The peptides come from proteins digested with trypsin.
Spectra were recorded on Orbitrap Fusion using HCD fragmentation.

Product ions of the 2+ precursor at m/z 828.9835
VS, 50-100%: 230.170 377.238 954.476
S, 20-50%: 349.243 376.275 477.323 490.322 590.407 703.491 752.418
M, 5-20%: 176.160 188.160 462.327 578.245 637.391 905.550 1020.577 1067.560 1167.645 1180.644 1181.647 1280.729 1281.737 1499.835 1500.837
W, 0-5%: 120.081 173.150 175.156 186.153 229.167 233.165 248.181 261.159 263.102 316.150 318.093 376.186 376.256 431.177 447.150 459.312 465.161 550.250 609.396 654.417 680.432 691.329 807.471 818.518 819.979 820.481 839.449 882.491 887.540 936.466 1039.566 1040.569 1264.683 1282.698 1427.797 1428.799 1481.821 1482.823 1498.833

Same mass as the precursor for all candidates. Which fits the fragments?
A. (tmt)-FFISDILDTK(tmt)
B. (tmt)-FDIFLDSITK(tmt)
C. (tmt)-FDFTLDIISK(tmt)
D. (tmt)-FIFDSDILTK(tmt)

D, (tmt)-FIFDSDILTK(tmt).

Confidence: 99%
Fragment ions:
y1	376.275
y2	477.323
y3	590.407
y4	703.491
y5	818.518
y6	905.550
y7	1020.577
y8	1167.645
y9	1280.729
b1	377.238
b2	490.322
b3	637.391
b4	752.418
b5	839.449
b6	954.476
b7	1067.560
b8	1180.644
y2-H2O	459.312
y6-H2O	887.540
b6-H2O	936.466
a1	349.243
a2	462.327
a3	609.396
a7	1039.566
precursor-H2O++	819.979
int IF-CO	233.165
int IF	261.159
int FD	263.102
int SDI	316.150
int DSD	318.093
int IFD	376.186
int DSDI	431.177
int FDSD	465.161
immonium F	120.081
cleaved tag	230.170
a7 iso1	1040.569
b8 iso1	1181.647
y9 iso1	1281.737